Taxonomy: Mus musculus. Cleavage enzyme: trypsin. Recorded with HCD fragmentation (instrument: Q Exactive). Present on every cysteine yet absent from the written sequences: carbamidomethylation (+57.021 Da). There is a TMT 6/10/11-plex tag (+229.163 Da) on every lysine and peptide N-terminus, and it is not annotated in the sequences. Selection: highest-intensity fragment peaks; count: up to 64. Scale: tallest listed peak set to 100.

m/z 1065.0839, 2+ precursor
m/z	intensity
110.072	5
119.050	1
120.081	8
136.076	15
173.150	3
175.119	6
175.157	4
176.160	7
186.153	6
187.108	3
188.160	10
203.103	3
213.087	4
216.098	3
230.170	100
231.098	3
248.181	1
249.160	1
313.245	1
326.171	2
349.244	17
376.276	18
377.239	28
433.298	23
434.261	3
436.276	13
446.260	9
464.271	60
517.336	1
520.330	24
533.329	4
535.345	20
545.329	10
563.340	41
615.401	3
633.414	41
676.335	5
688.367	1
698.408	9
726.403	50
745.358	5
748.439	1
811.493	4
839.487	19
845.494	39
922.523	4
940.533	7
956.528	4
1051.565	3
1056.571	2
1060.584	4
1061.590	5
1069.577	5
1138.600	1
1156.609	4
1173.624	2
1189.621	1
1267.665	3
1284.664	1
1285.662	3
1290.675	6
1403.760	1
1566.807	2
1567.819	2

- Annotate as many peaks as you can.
  230.170 is intact tag; 464.271 is b2; 726.403 is b4; 633.414 is y4; 563.340 is b3; 845.494 is y6; 377.239 is b1; 520.330 is y3; 433.298 is y2; 535.345 is a3; 839.487 is b5; 376.276 is y1; 349.244 is a1; 136.076 is imm. Y; 436.276 is a2; 545.329 is b3-H2O; 698.408 is a4; 446.260 is b2-H2O; 120.081 is imm. F; 940.533 is b6; 1290.675 is y10; 1069.577 is b7; 1061.590 is y8 M+1; 956.528 is y7-NH3; 811.493 is a5; 922.523 is b6-H2O; 213.087 is int(PD); 1156.609 is b8; 1060.584 is y8; 1051.565 is b7-H2O; 231.098 is int(TE); 615.401 is y4-H2O; 203.103 is int(TE-CO); 216.098 is int(SQ); 187.108 is int(SV); 326.171 is int(PDL); 1056.571 is parent-NH3++; 748.439 is y5; 1284.664 is b9; 1189.621 is y9; 1403.760 is y11; 1138.600 is b8-H2O

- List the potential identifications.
  FSVYITESQPDLSGK
Match confidence: confident, 99%

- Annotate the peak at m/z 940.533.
  m/z 940.533 is identified as b6, representing the first 6 residues (FSVYIT), charge 1+.

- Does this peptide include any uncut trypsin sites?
  None present.

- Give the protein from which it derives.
  Translation initiation factor eIF2B subunit alpha (Eif2b1, Q99LC8), residues 148 to 162.